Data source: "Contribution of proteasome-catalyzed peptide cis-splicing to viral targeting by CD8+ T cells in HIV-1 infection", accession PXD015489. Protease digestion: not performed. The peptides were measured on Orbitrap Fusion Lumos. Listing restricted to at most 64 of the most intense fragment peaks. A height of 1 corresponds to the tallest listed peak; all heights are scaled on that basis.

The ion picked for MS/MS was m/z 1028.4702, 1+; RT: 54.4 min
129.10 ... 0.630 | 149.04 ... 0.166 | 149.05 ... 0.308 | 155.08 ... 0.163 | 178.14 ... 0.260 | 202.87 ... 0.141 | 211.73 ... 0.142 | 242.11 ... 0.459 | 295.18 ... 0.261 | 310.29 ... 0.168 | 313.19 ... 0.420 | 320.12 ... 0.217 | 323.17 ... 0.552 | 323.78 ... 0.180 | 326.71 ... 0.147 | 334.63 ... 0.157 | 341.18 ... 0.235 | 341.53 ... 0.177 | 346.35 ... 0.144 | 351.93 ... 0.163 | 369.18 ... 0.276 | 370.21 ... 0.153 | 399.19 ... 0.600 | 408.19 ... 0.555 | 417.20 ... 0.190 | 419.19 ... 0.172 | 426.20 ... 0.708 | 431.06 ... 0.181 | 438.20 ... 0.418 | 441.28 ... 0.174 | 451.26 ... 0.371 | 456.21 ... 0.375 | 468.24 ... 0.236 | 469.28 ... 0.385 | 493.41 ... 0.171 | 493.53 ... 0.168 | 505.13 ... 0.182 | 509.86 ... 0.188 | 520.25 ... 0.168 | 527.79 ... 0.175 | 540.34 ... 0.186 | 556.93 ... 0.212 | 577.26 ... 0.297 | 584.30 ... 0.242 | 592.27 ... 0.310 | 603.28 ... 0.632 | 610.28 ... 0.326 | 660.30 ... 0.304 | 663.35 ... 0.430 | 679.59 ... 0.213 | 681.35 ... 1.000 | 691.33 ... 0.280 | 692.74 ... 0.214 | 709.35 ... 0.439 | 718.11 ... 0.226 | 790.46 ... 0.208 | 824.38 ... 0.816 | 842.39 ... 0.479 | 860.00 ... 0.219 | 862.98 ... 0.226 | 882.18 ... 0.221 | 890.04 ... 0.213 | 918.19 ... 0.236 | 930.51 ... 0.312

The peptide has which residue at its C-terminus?
Tryptophan, written W.

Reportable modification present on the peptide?
Yes, record cyclisation to pyroglutamate on the N-terminus.

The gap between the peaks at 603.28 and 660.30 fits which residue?
Gap of 57.02 observed, consistent with residue mass 57.02 for glycine (G).

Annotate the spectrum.
320.12 -> y2 +DW | 419.19 -> y3 +V | 603.28 -> y5 +PS | 660.30 -> y6 +G | 369.18 -> b3 +[-17.0265]-QEK | 426.20 -> b4 +G | 610.28 -> b6 +PS | 709.35 -> b7 +V | 824.38 -> b8 +D | 408.19 -> b4-H2O | 592.27 -> b6-H2O | 691.33 -> b7-H2O | 341.18 -> a3 | 681.35 -> a7 | 242.11 -> internal GPS | 370.21 -> internal KGPS | 399.19 -> internal PSVD

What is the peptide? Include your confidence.
[-17.0265]-QEKGPSVDW
Assignment confidence: 0.99
Close rivals: none

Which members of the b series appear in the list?
b3, b4, b6, b7 and b8.